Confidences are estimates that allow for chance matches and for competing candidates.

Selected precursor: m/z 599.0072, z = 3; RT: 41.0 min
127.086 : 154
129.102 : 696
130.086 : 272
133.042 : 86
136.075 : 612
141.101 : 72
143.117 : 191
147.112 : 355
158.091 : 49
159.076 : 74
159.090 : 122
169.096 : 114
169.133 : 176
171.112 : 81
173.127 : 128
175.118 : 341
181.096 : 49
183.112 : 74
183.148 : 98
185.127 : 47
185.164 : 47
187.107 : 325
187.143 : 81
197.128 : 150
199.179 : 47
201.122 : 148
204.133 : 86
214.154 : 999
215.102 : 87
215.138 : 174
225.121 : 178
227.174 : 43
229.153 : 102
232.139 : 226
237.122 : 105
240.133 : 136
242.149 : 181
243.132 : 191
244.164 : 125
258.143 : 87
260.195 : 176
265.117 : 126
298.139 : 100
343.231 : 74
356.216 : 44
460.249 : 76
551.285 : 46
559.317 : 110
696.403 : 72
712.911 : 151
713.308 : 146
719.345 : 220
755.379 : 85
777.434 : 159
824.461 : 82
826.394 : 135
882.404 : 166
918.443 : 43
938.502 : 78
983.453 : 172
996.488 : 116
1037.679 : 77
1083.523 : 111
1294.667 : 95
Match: (cam)-ALESDGQANLRPIIIK (doubtful, 35%); else other (leaning, 65%)
Precursor neutral mass: 1794.000 Da
Peak assignments: 129.102 = y1-H2O+; 130.086 = y1-NH3+; 147.112 = y1+; 187.143 = y3++; 214.154 = a2+; 242.149 = b2+; 260.195 = y2+; 712.911 = y13++; 777.434 = y14++; 1037.679 = y9+

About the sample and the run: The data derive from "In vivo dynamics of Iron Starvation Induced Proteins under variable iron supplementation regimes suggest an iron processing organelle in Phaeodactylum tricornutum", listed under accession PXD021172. The sample is from Phaeodactylum tricornutum. Experimental condition: material: cells. Digestion protease: trypsin. MS/MS acquired on Q Exactive Plus.